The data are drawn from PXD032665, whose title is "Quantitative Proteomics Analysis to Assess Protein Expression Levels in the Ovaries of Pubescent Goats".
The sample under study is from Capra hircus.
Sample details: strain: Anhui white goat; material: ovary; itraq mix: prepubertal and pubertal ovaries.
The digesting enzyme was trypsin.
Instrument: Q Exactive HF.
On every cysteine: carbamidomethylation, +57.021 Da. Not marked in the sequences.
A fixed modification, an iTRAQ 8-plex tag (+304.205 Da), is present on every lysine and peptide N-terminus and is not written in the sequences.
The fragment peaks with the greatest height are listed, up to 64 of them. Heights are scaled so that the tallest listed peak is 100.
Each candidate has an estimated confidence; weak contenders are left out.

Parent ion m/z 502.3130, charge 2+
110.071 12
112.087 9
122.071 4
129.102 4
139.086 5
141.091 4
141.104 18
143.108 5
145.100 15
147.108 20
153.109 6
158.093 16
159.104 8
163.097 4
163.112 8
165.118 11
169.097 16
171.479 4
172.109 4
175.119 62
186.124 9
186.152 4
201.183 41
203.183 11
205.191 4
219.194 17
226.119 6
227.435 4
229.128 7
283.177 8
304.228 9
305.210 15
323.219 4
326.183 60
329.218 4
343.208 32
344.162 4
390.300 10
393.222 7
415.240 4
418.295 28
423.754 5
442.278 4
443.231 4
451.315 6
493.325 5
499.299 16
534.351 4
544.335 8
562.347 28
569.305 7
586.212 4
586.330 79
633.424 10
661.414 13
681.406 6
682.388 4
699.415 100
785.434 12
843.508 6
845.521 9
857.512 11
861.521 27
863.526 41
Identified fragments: {"175.119": "y1", "343.208": "y3", "442.278": "y4", "499.299": "y5", "586.330": "y6", "418.295": "b1", "562.347": "b3", "661.414": "b4", "158.093": "y1-17", "229.128": "y2-17", "326.183": "y3-17", "569.305": "y6-17", "544.335": "b3-18", "390.300": "a1", "534.351": "a3", "633.424": "a4", "169.097": "internal-PA", "112.087": "imm R-17", "305.210": "tag ion"}
Call: LSGVPAR
Assignment confidence: 0.95
Modifications: only the fixed ones
Formula: C37[13C]7H78N13[15N]O12
Error: -1.4 ppm
Intensity explained: 45%
Bond coverage: 5 of 6
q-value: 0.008
From protein: Ig-like domain-containing protein (A0A8C2RLP6)
Protein's organism: Capra hircus
Neutral mass: 1002.611 Da